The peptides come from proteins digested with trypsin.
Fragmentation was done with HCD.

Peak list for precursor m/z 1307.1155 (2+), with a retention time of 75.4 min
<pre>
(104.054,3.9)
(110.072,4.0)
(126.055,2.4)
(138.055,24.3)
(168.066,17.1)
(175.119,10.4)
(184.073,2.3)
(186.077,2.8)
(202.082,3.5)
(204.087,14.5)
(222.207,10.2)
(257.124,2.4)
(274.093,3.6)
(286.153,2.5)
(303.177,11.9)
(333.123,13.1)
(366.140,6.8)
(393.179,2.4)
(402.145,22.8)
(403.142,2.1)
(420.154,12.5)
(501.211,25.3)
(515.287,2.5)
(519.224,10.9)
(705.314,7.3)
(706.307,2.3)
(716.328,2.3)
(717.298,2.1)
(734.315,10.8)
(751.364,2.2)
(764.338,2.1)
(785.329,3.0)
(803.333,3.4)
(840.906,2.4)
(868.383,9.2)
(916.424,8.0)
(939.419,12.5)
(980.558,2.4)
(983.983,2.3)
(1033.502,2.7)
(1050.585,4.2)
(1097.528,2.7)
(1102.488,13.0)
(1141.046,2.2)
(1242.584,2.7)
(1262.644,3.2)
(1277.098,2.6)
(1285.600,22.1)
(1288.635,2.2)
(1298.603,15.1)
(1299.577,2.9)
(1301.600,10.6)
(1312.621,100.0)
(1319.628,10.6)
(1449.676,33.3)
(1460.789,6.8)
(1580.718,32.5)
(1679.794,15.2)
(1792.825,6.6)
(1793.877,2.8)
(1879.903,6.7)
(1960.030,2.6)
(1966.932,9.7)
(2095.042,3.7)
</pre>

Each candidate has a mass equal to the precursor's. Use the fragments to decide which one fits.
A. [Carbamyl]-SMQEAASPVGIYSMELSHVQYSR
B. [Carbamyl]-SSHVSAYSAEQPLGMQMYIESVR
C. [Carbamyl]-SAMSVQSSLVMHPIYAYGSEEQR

C = [Carbamyl]-SAMSVQSSLVMHPIYAYGSEEQR.

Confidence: high, 90%
Peak assignments:
y1: 175.119
y2: 303.177
y6: 705.314
y7: 868.383
y8: 939.419
y9: 1102.488
y11: 1312.621
y12: 1449.676
y13: 1580.718
y14: 1679.794
y16: 1879.903
y17: 1966.932
y17 2+: 983.983
y19 2+: 1097.528
y20 2+: 1141.046
b2: 202.082
b3: 333.123
b4: 420.154
b5: 519.224
b7: 734.315
b10: 1033.502
b12: 1301.600
y2-NH3: 286.153
y12-H2O 2+: 716.328
b2-H2O: 184.073
b4-H2O: 402.145
b5-H2O: 501.211
b8-H2O: 803.333
b9-H2O: 916.424
prec-NH3 2+: 1298.603
imm(M): 104.054
imm(H): 110.072